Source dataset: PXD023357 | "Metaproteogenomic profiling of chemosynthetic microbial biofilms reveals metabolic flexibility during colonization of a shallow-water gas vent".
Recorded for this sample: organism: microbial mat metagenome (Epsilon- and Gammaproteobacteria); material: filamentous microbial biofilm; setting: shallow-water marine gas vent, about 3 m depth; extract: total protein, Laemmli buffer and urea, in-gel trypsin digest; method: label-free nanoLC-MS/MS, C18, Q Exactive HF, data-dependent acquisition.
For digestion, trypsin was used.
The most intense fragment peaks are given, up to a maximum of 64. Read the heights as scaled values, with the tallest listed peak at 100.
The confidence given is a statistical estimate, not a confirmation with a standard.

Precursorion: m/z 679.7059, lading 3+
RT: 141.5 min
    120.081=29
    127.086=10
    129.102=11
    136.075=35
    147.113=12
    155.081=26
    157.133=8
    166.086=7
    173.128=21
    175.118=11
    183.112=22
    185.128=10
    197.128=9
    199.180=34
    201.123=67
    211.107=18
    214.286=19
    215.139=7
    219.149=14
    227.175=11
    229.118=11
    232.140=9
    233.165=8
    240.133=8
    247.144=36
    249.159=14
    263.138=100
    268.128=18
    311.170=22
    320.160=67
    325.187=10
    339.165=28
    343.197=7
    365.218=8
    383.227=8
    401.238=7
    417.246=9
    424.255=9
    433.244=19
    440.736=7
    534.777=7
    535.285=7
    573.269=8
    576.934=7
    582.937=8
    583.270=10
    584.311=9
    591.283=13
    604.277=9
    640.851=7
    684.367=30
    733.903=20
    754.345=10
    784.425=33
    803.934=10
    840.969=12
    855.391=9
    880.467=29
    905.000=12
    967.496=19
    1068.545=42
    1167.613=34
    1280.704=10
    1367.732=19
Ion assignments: 120.081 is F immonium | 157.133 is int(AL-CO) | 175.118 is y_1 | 185.128 is int(AL) | 197.128 is int(LT-H2O) | 201.123 is a_2 | 211.107 is b_2-H2O | 215.139 is int(LT) | 229.118 is b_2 | 232.140 is y_2 | 268.128 is b_3-H2O | 339.165 is b_4-H2O | 343.197 is int(GALT) | 401.238 is int(LTVS) | 440.736 is y_7²⁺ | 534.777 is y_9²⁺ | 584.311 is y_10²⁺ | 640.851 is y_11²⁺ | 684.367 is y_12²⁺ | 733.903 is y_13²⁺ | 784.425 is y_14²⁺ | 840.969 is y_15²⁺ | 880.467 is y_7 | 905.000 is y_17²⁺ | 967.496 is y_8 | 1068.545 is y_9 | 1167.613 is y_10 | 1280.704 is y_11 | 1367.732 is y_12
Top candidate: EVGALTVSIVTSPFKFEGR (99%)
PTMs: none | Molecular formula: C93H149N23O28 | Monoisotopic mass: 2036.0942 Da | Error: +0.8 ppm | Intensity explained: 46% | Observed mass: 2036.096 Da